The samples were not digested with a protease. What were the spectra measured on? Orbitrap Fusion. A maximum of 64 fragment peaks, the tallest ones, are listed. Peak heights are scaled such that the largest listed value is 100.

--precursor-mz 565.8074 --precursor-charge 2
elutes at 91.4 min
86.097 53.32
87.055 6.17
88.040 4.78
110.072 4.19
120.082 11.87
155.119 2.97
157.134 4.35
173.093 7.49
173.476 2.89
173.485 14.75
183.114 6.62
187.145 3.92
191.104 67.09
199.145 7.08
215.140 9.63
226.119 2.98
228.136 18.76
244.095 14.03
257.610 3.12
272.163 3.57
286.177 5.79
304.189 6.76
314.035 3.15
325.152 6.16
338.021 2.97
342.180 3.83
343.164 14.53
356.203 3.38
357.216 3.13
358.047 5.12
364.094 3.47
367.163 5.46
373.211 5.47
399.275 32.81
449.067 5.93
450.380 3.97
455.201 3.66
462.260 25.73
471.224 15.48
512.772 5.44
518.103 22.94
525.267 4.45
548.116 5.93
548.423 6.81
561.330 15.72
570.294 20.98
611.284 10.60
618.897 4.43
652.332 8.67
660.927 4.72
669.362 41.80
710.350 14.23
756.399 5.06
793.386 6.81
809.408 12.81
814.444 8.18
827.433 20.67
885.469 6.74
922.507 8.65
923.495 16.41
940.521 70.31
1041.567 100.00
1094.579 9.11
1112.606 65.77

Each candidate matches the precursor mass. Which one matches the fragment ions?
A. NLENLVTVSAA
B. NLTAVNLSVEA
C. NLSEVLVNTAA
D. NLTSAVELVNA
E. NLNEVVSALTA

E; NLNEVVSALTA.

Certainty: very high, 99%
Peak labels:
immonium L/I	86.097
a(1)	87.055
y(2)-H2O	173.093
int. LT-CO	187.145
y(2)	191.104
int. VV	199.145
int. LT	215.140
b(2)	228.136
int. NE	244.095
int. SAL	272.163
y(3)-H2O	286.177
y(3)	304.189
b(3)-NH3	325.152
b(3)	342.180
int. NEV	343.164
y(4)-H2O	357.216
int. SALT	373.211
y(5)	462.260
b(4)	471.224
y(6)	561.330
b(5)	570.294
b(6)-NH3	652.332
b(6)	669.362
b(7)	756.399
b(8)	827.433
y(9)-H2O	885.469
b(9)-H2O	922.507
b(9)-NH3	923.495
b(9)	940.521
b(10)	1041.567